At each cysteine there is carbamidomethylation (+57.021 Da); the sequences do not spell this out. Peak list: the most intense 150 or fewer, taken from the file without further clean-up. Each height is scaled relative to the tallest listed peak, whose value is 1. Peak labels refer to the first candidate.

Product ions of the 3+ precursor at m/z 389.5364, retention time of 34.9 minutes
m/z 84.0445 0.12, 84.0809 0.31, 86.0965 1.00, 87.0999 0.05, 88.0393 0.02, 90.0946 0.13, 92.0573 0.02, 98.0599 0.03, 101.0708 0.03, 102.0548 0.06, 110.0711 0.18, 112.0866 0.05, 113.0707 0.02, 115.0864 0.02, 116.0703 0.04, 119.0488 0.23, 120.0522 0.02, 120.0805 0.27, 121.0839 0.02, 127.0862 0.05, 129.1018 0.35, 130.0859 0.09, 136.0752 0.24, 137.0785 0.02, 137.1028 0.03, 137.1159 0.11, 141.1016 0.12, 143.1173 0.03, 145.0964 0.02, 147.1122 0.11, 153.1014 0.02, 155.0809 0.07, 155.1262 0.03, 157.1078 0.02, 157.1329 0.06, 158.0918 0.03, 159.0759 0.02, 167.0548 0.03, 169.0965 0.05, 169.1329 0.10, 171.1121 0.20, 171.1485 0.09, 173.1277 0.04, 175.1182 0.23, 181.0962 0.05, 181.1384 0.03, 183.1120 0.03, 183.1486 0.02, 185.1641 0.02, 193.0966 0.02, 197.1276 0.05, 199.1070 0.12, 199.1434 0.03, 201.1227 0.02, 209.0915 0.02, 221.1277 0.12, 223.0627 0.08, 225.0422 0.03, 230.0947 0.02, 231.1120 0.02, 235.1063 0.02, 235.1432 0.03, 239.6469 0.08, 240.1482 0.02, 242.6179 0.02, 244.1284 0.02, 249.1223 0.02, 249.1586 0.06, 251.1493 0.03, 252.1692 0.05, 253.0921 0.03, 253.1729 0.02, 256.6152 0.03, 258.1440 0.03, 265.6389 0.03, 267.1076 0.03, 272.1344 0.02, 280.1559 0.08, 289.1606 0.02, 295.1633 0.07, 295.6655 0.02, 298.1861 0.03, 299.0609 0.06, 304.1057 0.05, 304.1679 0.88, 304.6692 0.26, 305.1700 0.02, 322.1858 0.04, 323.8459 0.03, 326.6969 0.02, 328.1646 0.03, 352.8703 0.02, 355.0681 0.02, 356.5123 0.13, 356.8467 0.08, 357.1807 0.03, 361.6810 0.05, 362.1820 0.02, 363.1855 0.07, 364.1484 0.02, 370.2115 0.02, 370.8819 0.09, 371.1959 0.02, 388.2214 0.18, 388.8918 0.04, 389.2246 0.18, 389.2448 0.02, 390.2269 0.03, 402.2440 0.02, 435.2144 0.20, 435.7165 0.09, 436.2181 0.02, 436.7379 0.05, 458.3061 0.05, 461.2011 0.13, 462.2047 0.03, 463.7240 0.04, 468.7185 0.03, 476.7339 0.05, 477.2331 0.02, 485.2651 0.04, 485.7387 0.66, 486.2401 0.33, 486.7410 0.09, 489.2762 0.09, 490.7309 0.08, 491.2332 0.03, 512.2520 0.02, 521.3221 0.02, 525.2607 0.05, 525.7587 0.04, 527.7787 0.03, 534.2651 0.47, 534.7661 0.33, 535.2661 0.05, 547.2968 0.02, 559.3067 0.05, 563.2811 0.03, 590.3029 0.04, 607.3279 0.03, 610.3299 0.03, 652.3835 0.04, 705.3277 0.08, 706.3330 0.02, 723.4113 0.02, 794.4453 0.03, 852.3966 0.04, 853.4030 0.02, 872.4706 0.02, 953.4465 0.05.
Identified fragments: 175.1182: y1; 322.1858: y2; 239.6469: y3 2+; 607.3279: y4; 304.1679: y4 2+; 361.6810: y5 2+; 435.2144: y6 2+; 485.7387: y7 2+; 534.2651: y8 2+; 356.5123: y8 3+; 197.1276: b2; 157.1078: y1-H2O; 158.0918: y1-NH3; 590.3029: y4-NH3; 295.1633: y4-H2O 2+; 705.3277: y5-NH3; 852.3966: y6-NH3; 953.4465: y7-NH3; 476.7339: y7-H2O 2+; 525.2607: y8-H2O 2+; 169.1329: a2; 364.1484: internal TFD; 461.2011: internal PTFD; 84.0445: immonium E-H2O; 88.0393: immonium D; 102.0548: immonium E; 112.0866: immonium R-NH3; 120.0805: immonium F; 121.0839: immonium F isotope; 240.1482: y3 2+ isotope; 295.6655: y4-H2O 2+ isotope; 304.6692: y4 2+ isotope; 305.1700: y4 2+ 2nd isotope; 356.8467: y8 3+ isotope; 357.1807: y8 3+ 2nd isotope; 362.1820: y5 2+ isotope; 435.7165: y6 2+ isotope; 436.2181: y6 2+ 2nd isotope; 462.2047: internal PTFD isotope; 477.2331: y7-H2O 2+ isotope; 486.2401: y7 2+ isotope; 486.7410: y7 2+ 2nd isotope; 525.7587: y8-H2O 2+ isotope; 534.7661: y8 2+ isotope; 535.2661: y8 2+ 2nd isotope; 706.3330: y5-NH3 isotope; 853.4030: y6-NH3 isotope
Possible peptides:
- VPTFDERFR, 99%
Formula: C53H79N15O15; Calculated mass: 1165.5880 Da; Error: -0.5 ppm; Explained intensity: 45%; Backbone bonds with an ion: 8 of 8; Source protein: Beta-1,4-glucuronyltransferase 1 (B4GAT1, O43505); Position in protein: 335-343; Taxon: Homo sapiens; Measured neutral mass: 1165.587 Da; Order not shown by the fragments: none

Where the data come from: Species of origin: Homo sapiens. Sample details: strain: MDA-MB-231; material: conditioned medium (secretome); method: SILAC, Q Exactive. Digest: trypsin. Fragmentation technique: HCD.